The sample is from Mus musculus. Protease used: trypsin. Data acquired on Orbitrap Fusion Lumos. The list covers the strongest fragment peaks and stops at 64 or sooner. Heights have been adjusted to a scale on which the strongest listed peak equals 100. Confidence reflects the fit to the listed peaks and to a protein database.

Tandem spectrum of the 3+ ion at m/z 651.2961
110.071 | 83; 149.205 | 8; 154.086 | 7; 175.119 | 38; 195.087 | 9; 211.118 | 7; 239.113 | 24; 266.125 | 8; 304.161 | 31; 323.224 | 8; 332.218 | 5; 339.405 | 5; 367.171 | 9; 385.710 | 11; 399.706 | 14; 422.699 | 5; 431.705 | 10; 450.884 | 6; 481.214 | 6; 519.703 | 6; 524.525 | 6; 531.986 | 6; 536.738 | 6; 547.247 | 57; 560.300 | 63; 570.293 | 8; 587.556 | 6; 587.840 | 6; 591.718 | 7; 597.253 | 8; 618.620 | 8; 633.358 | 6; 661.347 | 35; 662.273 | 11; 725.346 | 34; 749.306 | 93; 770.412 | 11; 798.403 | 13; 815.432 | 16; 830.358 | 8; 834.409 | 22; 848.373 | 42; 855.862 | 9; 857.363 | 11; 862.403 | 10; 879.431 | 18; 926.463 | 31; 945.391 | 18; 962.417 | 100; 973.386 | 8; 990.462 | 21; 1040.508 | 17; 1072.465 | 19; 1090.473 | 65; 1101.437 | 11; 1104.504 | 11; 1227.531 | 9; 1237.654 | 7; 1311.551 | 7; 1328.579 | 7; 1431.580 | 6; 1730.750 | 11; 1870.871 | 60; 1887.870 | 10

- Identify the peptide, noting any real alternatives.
  [+304.2071]-M[+15.9949]GDTHQNVSDNEER, 0.99

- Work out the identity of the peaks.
  175.119	y1
304.161	y2
547.247	y4
662.273	y5
749.306	y6
848.373	y7
962.417	y8
1090.473	y9
1227.531	y10
1328.579	y11
725.346	b4
862.403	b5
431.705	b5++
990.462	b6
1104.504	b7
830.358	y7-H2O
945.391	y8-NH3
1072.465	y9-H2O
536.738	y9-H2O++
1311.551	y11-NH3
560.300	b3-CH4SO
661.347	b4-CH4SO
798.403	b5-CH4SO
422.699	b5-H2O++
926.463	b6-CH4SO
1040.508	b7-CH4SO
834.409	a5
211.118	TH-CO internal
239.113	TH internal
266.125	HQ internal
367.171	THQ internal
481.214	THQN internal
110.071	H immonium

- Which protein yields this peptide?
  E3 ubiquitin-protein ligase TRIM21 (Trim21, Q3U7K7), residues 307 to 320.